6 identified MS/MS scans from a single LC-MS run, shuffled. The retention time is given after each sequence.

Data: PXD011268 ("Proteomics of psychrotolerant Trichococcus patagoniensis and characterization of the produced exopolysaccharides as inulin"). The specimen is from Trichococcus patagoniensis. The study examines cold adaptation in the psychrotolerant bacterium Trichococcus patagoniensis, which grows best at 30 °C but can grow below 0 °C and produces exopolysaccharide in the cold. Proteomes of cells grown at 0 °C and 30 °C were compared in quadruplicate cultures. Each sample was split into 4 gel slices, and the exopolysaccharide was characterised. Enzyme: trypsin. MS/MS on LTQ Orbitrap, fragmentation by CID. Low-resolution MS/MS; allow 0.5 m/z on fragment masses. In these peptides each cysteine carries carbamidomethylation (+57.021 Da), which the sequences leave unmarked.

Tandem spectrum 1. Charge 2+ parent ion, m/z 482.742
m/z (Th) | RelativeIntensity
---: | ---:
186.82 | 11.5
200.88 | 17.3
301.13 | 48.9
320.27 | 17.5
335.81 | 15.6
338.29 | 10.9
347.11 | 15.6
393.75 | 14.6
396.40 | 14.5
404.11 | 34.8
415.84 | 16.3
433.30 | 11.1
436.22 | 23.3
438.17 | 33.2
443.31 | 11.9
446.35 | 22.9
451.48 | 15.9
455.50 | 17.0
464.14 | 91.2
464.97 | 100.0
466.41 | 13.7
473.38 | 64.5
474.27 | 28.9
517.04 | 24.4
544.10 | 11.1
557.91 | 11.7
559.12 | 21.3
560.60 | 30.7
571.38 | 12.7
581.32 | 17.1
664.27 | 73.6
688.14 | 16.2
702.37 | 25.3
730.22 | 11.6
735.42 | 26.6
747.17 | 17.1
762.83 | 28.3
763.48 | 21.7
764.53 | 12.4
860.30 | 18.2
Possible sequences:
#1 NGEFIGEKA	almost certain, 99%
Labelled peaks:
301.13  b3
347.11  y3
404.11  y4
438.17  b8 2+
473.38  precursor-H2O 2+
517.04  y5
544.10  b5-NH3
664.27  y6
730.22  b7-NH3
747.17  b7
Elution time: 18.6 minutes

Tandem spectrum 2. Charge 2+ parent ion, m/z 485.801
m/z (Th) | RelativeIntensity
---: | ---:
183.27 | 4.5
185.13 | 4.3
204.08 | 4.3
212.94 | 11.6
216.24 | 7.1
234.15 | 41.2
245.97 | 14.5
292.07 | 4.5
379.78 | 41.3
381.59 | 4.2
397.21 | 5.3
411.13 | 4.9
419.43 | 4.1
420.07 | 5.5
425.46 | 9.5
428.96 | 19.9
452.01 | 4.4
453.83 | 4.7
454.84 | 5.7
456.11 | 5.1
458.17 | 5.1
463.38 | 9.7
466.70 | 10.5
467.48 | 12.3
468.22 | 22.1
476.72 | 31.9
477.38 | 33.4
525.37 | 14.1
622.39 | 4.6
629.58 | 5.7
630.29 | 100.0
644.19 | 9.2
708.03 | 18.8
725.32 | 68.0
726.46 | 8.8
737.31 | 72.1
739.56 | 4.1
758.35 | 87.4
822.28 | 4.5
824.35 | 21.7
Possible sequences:
#1 IVKPAIDSK	almost certain, 99%
Labelled peaks:
185.13  a2
212.94  b2
234.15  y2
379.78  y7 2+
476.72  precursor-H2O 2+
622.39  b6
630.29  y6
737.31  b7
758.35  y7
824.35  b8
Elution time: 12.3 minutes

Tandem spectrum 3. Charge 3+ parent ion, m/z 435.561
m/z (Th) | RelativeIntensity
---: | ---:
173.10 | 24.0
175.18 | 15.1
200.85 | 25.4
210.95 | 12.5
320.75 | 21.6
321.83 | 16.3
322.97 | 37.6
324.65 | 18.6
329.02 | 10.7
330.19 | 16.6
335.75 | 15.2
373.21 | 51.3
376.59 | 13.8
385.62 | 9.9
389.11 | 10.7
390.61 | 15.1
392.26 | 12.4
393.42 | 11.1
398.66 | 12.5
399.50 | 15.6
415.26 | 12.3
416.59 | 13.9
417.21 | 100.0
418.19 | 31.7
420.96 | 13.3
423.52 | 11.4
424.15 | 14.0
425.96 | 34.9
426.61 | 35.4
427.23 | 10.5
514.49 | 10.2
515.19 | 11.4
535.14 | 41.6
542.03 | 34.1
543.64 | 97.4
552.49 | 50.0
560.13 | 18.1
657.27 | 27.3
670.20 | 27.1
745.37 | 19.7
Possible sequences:
#1 SLGSNTPINM(ox)VR	almost certain, 99%
Labelled peaks:
173.10  a2 or b4 2+
175.18  y1
324.65  y5 2+
329.02  b7 2+
373.21  y6 2+
385.62  b8 2+
420.96  y3
424.15  y7 2+
535.14  y4
552.49  y10 2+
560.13  b6
657.27  b7
745.37  y6
Elution time: 20.9 minutes

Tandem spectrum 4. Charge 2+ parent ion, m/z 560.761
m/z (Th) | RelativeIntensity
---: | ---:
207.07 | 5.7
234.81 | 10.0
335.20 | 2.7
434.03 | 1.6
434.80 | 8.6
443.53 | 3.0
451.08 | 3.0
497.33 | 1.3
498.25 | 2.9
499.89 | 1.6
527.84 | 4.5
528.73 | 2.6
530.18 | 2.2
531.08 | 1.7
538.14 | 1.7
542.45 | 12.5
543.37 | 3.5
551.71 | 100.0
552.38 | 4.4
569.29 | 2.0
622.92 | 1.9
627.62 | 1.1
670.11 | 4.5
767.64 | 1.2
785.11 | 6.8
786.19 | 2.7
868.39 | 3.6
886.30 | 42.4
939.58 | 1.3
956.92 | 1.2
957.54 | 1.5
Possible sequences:
#1 YATDTAYSTK	almost certain, 99%
Labelled peaks:
207.07  a2
234.81  b2
335.20  y3
434.80  y8-H2O 2+
443.53  y8 2+
451.08  b4
498.25  y4
551.71  precursor-H2O 2+
569.29  y5
670.11  y6
785.11  y7
868.39  y8-H2O
886.30  y8
Elution time: 12.1 minutes

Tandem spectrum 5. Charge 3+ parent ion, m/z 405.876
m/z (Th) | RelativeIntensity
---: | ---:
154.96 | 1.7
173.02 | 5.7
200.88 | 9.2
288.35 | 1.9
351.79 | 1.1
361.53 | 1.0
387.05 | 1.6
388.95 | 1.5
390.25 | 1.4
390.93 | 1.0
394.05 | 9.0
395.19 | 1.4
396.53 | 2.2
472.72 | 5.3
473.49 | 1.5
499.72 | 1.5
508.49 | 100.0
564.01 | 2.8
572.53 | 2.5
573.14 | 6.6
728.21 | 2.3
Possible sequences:
#1 AEANQEREIR	almost certain, 99%
Labelled peaks:
173.02  a2
200.88  b2
472.72  y7 2+
508.49  y8 2+
572.53  y9 2+
573.14  y4
Elution time: 8.0 minutes

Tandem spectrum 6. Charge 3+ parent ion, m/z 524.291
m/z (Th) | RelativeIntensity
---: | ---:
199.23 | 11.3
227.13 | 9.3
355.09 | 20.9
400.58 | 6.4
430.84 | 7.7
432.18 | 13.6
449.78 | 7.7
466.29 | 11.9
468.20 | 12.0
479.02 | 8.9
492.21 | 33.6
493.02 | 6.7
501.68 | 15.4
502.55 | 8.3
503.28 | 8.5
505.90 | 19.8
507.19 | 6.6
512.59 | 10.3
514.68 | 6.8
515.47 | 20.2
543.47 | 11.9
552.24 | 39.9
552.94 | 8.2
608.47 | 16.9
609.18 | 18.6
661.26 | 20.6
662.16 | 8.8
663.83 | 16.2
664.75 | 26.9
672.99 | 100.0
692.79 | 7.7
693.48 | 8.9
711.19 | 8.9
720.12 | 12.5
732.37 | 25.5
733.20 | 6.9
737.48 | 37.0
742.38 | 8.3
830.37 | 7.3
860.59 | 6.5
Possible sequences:
#1 PEQITAAKASAQTVR	almost certain, 99%
Labelled peaks:
227.13  b2
355.09  b3
430.84  y8 2+
466.29  y9 2+
468.20  b4
492.21  y14 3+
501.68  y10 2+
503.28  y4
552.24  y11 2+
609.18  y12 2+
661.26  y6
662.16  y6 M+1
663.83  y13-H2O 2+
672.99  y13 2+
711.19  b7
732.37  y7
733.20  y7 M+1
737.48  y14 2+
860.59  y8
Elution time: 14.1 minutes